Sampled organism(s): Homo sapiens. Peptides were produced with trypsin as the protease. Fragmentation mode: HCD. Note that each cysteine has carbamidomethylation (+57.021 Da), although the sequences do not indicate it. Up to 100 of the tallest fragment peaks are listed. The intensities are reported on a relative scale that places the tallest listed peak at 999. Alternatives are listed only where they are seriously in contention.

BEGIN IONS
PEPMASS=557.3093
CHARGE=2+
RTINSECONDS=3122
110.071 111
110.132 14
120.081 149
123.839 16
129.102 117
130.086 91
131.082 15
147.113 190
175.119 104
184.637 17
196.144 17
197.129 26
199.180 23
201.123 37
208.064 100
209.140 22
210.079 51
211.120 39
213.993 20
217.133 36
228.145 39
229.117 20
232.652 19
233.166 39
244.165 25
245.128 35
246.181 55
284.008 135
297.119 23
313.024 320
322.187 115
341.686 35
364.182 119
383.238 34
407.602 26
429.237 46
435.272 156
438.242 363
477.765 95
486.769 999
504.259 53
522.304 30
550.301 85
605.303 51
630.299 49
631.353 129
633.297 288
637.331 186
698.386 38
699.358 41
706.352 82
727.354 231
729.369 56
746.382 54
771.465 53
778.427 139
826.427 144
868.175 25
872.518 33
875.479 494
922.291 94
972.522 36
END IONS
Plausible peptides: {"[+42.0106]-VPPFTFHVK": "99%"}
Chemical formula: C56H80N12O12
Precursor mass error: +2.0 ppm
Matched intensity: 55%
Cleavages seen: 7 of 8
Protein: Caveolae-associated protein 1 (CAVIN1, Q6NZI2)
Position in protein: 318-326
Organism: Homo sapiens
Precursor neutral mass: 1112.604 Da
Interpreted peaks: 147.11: y1 | 246.18: y2 | 383.24: y3 | 631.35: y5 | 778.43: y6 | 875.48: y7 | 438.24: y7²⁺ | 972.52: y8 | 486.77: y8²⁺ | 129.10: y1-H2O | 130.09: y1-NH3 | 429.24: y7-H2O²⁺ | 477.77: y8-H2O²⁺ | 217.13: internal PF-CO | 245.13: internal PF | 630.30: internal PFTFH | 727.35: internal PPFTFH | 729.37: internal PFTFHV | 110.07: imm. H | 120.08: imm. F